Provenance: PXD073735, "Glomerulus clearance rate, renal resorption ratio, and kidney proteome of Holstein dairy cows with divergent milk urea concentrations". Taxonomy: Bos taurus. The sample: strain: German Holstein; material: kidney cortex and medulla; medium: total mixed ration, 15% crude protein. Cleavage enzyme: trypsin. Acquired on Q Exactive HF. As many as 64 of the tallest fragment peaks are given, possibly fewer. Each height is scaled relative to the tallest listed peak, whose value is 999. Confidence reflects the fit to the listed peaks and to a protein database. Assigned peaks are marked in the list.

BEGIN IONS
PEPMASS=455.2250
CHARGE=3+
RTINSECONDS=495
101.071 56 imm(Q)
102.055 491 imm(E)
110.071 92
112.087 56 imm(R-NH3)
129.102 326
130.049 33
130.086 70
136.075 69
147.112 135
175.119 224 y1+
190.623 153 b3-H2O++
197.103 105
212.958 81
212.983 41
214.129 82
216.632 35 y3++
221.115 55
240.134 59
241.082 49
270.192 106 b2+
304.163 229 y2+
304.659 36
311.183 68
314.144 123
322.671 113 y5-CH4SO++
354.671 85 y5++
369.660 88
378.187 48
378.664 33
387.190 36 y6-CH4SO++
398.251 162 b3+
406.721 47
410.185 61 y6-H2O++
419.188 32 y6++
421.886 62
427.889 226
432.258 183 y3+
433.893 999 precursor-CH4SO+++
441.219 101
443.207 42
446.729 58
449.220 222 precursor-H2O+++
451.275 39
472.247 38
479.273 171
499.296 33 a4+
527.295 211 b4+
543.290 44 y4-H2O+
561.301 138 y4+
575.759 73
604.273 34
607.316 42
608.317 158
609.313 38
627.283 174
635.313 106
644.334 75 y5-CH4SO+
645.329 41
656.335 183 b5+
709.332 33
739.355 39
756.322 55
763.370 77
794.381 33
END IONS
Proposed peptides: {"RIQEEM[Oxidation]EKER": 0.99}
Modified residues: oxidation on M6
Chemical formula: C54H94N18O21S
Monoisotopic mass: 1362.6562 Da
Precursor error: -2.2 ppm
Share of listed intensity explained: 55%
Bond coverage: 8 of 9
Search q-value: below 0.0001
Neutral mass: 1362.653 Da
Order taken from the database: R1-I2
Probable co-eluting peptide: GRPPAEEGEHER [z=3] - b2+ 214.129, b3+ 311.183, y3+ 441.219, b5+ 479.273, b6+ 608.317, y5+ 627.283, b8+ 794.381